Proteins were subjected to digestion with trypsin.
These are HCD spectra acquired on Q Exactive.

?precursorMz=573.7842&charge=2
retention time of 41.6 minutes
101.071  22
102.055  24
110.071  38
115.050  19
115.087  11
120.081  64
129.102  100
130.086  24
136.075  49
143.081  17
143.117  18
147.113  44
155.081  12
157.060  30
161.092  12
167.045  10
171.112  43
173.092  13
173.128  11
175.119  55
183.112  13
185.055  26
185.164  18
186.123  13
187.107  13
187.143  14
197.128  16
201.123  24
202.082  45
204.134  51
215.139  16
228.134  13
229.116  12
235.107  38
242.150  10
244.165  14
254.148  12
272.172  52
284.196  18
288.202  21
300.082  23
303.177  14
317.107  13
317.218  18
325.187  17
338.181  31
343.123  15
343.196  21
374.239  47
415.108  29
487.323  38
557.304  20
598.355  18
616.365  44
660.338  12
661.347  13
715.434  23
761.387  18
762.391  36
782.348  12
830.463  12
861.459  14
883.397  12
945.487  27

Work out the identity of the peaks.
102.055 imm(E)
129.102 y1-18
130.086 y1-17
147.113 y1
185.055 b2-17
186.123 y2-18
187.107 y2-17
202.082 b2
204.134 y2
228.134 internal GLG
244.165 y5^2
284.196 internal LGL
300.082 b3-17
317.107 b3
317.218 y3
374.239 y4
415.108 b4-17
487.323 y5
598.355 y6-18
616.365 y6
715.434 y7
830.463 y8
945.487 y9

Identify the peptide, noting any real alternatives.
#1 SNDDVELGLGK, confident

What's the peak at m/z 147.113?
m/z 147.113 is y1: the last residue (K), charge 1+.

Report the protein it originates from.
Neurotactin (Nrt, P23654), residues 241 to 251.